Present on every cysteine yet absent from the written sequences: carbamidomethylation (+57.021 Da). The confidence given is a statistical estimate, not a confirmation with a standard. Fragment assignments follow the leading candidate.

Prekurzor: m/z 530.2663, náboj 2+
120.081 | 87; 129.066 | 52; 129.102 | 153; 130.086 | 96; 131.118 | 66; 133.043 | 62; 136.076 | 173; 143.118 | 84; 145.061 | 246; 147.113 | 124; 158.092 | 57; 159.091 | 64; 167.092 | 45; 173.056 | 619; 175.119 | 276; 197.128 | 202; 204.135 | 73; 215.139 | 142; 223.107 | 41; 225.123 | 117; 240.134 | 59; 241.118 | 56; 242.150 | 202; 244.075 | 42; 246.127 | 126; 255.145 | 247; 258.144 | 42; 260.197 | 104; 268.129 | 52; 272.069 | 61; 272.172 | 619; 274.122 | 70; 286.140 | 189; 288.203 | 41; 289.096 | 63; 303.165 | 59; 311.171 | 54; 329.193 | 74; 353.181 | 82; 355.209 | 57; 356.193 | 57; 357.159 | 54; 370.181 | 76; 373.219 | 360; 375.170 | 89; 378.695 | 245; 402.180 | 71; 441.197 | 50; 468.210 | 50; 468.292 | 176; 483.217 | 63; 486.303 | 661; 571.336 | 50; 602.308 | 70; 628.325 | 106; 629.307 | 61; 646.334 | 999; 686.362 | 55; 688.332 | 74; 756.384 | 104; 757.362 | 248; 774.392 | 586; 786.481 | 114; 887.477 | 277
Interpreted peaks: 175.119 -> y1+, 272.172 -> y2+, 373.219 -> y3+, 486.303 -> y4+, 646.334 -> y5+, 774.392 -> y6+, 887.477 -> y7+, 173.056 -> b1+, 286.140 -> b2+, 158.092 -> y1-NH3+, 255.145 -> y2-NH3+, 355.209 -> y3-H2O+, 356.193 -> y3-NH3+, 468.292 -> y4-H2O+, 628.325 -> y5-H2O+, 629.307 -> y5-NH3+, 756.384 -> y6-H2O+, 757.362 -> y6-NH3+, 378.695 -> y6-H2O++, 268.129 -> b2-H2O+, 145.061 -> a1+, 258.144 -> a2+, 197.128 -> internal LT-H2O, 215.139 -> internal LT, 242.150 -> internal LQ, 246.127 -> internal CL-CO, 274.122 -> internal CL, 289.096 -> internal QC, 357.159 -> internal CLT-H2O, 375.170 -> internal CLT, 402.180 -> internal LQC, 133.043 -> imm(C(cam))
Possible identities:
#1 [Carbamyl]-ELQCLTPR (99%)
Calculated monoisotopic mass: 1058.5179 Da; Precursor mass error: +0.2 ppm; Intensity explained: 75%; Bonds covered: 7 of 7; Neutral mass: 1058.518 Da; Order not fixed by the main ion series: none

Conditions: Source species: Homo sapiens. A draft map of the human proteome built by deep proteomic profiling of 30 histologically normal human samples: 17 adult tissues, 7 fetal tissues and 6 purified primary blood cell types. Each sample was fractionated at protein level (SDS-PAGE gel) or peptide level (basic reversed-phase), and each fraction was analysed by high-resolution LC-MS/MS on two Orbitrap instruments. Enzyme: trypsin. Fragmentation technique: HCD.